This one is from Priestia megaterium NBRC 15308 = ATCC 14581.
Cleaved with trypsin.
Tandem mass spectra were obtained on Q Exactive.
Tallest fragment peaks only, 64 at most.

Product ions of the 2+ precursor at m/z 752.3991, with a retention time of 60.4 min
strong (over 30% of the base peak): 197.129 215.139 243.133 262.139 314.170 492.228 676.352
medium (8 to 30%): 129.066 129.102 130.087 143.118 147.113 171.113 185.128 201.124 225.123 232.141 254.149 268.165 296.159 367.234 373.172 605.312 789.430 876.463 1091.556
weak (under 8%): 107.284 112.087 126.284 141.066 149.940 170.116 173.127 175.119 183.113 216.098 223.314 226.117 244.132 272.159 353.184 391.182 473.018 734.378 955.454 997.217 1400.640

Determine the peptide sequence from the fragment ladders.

Precursor: m/z 752.3991; charge: 2+; neutral mass: 1502.784 Da.

Start at 19.018 (water plus a proton) and follow the y series from the C-terminus:
y1 147.113: +128.095 = K
y2 262.139: +115.026 = D
y3 391.182: +129.043 = E
y4 492.228: +101.046 = T
y5 605.312: +113.084 = L/I
y6 676.352: +71.040 = A
y7 789.430: +113.078 = L/I
y8 876.463: +87.033 = S
y10 1091.556: +215.093 = maybe N + T, or Q + S; order not shown
Whole peptide (MH+) minus the last y ion: 412.23 = a gap that this step does not resolve

b series (read from the N-terminus; start 1.007, a proton):
b2 243.133: +242.126 = maybe E + L/I, or K + N; order not shown
b3 314.170: +71.037 = A

The complement of y 1091.556 lies 99.07 from b 314.170: V

That gives {242.126}AV{215.093}SLALTEDK; these steps do not settle the rest. I and L are not distinguished.

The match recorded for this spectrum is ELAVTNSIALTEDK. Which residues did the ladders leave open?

242.126 Da is EL, whose residues add up to 242.127.
215.093 Da is TN, whose residues add up to 215.091.
Its calculated mass is 1502.783 Da, and the precursor gives 1502.784.

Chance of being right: 0.99
Fragment matches: 129.10: y1-H2O; 130.09: y1-NH3; 143.12: internal AV-CO; 147.11: y1; 171.11: internal AV; 173.13: internal VT-CO; 183.11: internal VT-H2O; 185.13: internal LA; 201.12: internal VT; 215.14: a2; 216.10: internal TN; 225.12: b2-H2O; 243.13: b2; 244.13: y2-H2O; 254.15: internal AVT-H2O; 262.14: y2; 272.16: internal AVT; 296.16: b3-H2O; 314.17: b3; 373.17: y3-H2O; 391.18: y3; 492.23: y4; 605.31: y5; 676.35: y6; 789.43: y7; 876.46: y8; 1091.56: y10